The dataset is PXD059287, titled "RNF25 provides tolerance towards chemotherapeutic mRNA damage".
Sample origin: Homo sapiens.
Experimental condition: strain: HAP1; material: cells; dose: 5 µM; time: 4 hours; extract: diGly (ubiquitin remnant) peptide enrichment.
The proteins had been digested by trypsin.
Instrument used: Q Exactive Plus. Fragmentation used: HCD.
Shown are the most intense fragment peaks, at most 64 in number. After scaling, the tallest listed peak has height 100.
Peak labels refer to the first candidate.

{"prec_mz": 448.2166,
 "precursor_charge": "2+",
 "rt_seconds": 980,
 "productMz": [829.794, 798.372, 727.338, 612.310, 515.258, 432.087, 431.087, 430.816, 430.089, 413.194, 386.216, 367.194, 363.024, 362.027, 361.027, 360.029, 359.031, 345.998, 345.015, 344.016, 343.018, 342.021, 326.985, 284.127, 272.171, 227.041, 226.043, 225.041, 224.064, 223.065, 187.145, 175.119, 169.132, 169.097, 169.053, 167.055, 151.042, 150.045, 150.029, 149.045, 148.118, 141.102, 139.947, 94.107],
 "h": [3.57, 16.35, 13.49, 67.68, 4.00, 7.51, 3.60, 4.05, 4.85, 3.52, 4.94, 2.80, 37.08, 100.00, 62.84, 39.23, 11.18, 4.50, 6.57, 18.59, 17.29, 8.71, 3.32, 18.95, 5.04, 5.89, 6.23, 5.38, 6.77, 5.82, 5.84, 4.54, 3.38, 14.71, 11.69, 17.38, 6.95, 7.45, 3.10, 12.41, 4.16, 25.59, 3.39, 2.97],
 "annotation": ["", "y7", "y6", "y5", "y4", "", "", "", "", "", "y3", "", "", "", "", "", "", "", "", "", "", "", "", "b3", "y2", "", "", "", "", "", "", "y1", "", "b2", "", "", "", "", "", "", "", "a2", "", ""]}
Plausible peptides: {"PADPENPR": "99%"}
Modifications: none; Matched intensity: 28%; Bonds covered: 7 of 7; Protein match: Proton-coupled zinc antiporter SLC30A1 (SLC30A1, Q9Y6M5); Position in protein: 206-213; Protein's organism: Homo sapiens; Observed mass: 894.419 Da; Order not shown by the fragments: none